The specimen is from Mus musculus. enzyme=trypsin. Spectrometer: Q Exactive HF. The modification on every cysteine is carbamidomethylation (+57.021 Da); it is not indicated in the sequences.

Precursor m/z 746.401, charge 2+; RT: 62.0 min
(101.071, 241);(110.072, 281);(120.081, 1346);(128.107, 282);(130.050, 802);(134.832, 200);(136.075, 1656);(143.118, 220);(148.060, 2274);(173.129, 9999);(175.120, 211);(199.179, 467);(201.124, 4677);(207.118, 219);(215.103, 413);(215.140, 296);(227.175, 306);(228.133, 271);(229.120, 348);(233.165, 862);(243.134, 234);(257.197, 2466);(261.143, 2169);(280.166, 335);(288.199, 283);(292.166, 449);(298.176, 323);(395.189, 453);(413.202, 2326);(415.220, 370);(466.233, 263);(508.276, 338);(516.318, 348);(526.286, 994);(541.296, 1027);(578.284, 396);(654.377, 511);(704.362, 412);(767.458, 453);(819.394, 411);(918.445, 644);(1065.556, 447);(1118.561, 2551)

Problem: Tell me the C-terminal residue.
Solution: Glutamate, E.

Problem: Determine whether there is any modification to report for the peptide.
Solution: Nope.

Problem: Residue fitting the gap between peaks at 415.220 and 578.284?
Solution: The gap equals 163.064 and corresponds to tyrosine (Y), which has a residue mass of 163.063.

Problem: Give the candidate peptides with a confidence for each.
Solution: SIVDYKPSLDLLE, secure, 99%

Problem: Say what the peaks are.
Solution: 130.050 -> y1-18, 136.075 -> imm(Y), 148.060 -> y1, 173.129 -> a2, 199.179 -> internal-LL-28, 201.124 -> b2, 215.103 -> internal-VD, 227.175 -> internal-LL, 229.120 -> internal-LD, 243.134 -> y2-18, 261.143 -> y2, 280.166 -> internal-PSL-18, 292.166 -> internal-YK, 298.176 -> internal-PSL, 413.202 -> internal-PSLD, 415.220 -> b4, 526.286 -> internal-PSLDL, 578.284 -> b5, 1118.561 -> b10

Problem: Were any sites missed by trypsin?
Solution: None were missed.

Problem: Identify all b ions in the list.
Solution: b2, b4, b5 and b10.

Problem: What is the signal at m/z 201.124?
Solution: The peak at m/z 201.124 belongs to b2, i.e. the first 2 residues (SI), charge 1+.

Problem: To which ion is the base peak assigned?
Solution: m/z 173.129 represents a2, namely the first 2 residues (SI), charge 1+, minus CO.